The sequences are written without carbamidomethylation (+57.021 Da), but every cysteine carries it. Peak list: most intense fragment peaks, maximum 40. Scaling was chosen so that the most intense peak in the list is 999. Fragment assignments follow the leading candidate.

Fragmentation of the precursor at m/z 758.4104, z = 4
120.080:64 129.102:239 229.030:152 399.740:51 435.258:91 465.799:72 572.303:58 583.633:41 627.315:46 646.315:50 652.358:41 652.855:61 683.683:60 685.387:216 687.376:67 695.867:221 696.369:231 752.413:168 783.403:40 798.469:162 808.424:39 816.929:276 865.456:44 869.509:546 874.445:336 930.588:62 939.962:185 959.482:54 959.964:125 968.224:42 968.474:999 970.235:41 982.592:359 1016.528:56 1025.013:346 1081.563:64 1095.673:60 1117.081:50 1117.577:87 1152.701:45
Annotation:
m/z 968.47: y17++
m/z 869.51: b8
m/z 982.59: b9
m/z 1025.01: y18++
m/z 874.45: y15++
m/z 816.93: y14++
m/z 696.37: y12++ iso1
m/z 695.87: y12++
m/z 685.39: b6
m/z 939.96: y16++
m/z 752.41: y13++
m/z 798.47: b7
m/z 959.96: y17-NH3++
m/z 435.26: b8++
m/z 1117.58: y20++ iso1
m/z 465.80: y8++
m/z 1081.56: y19++
m/z 930.59: y8
m/z 652.86: y11++ iso1
m/z 1095.67: b10
m/z 683.68: y18+++
m/z 572.30: b5
m/z 959.48: y17-H2O++
m/z 399.74: b7++
m/z 1117.08: y20++
m/z 1152.70: b11
m/z 652.36: y11++
m/z 808.42: y14-NH3++
Assignment: KSLQDIIAILGMDELSEEDKLTVSRAR
Probability correct: 0.99
Modifications: none; Elemental formula: C129H224N36O45S; Bond coverage: 13 of 26; Organism: Homo sapiens; Observed mass: 3029.612 Da

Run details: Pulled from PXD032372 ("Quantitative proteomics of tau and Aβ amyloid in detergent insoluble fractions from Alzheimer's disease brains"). Source organism: Homo sapiens. Experimental condition: material: frontal cortex; clinical group: Alzheimer's disease. Digestion enzyme: Lys-N. Instrument: Orbitrap Eclipse (fragmentation by HCD).